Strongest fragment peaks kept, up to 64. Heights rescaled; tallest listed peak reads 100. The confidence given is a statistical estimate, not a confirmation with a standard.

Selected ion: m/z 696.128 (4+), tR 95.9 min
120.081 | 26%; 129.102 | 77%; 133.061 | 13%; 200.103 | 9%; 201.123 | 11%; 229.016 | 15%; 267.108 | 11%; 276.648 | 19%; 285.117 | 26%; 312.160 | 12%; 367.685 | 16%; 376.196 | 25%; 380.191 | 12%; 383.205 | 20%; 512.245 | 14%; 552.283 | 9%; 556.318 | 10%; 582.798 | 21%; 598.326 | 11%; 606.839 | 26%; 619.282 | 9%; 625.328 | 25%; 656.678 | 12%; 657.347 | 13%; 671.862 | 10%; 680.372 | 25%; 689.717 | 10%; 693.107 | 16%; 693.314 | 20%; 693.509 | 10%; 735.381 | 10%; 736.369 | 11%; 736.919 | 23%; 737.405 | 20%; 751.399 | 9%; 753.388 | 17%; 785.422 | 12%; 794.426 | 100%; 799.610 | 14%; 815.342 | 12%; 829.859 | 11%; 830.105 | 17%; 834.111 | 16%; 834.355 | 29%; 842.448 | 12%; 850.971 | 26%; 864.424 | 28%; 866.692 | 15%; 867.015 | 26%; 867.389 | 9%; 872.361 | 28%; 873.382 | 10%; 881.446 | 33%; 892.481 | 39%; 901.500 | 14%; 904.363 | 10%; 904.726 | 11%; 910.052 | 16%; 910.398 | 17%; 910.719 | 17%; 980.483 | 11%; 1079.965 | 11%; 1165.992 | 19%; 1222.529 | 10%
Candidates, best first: {"KSLIGVRNENTFLDLTVQQIEHLN": "99%"}
Modifications: none; Bond coverage: 13 of 23; From protein: UTP--glucose-1-phosphate uridylyltransferase (UGP2, Q16851); Position in protein: 127-150; Organism: Homo sapiens; Precursor neutral mass: 2780.483 Da; Stretches of unproven order: K1-N10, H22-L23
Interpreted peaks: 133.061 (y1); 383.205 (y3); 512.245 (y4); 625.328 (y5); 753.388 (y6); 881.446 (y7); 785.422 (y13++); 556.318 (b10++); 606.839 (b11++); 680.372 (b12++); 736.919 (b13++); 794.426 (b14++); 850.971 (b15++); 901.500 (b16++); 735.381 (y6-H2O); 736.369 (y6-NH3); 864.424 (y7-NH3); 598.326 (b11-NH3++); 671.862 (b12-NH3++); 842.448 (b15-NH3++); 892.481 (b16-H2O++); 201.123 (internal SL); 267.108 (internal EH); 380.191 (internal IEH); 120.081 (imm F)

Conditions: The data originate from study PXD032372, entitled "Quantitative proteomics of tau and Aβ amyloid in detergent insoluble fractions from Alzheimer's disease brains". The sample material stems from Homo sapiens. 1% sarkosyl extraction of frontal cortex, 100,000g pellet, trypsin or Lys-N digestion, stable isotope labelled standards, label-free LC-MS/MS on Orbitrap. Recorded for this sample: material: frontal cortex; clinical group: Alzheimer's disease. Proteolysis: Lys-N. The peptide ions were fragmented by HCD; the mass spectrometer was Orbitrap Eclipse.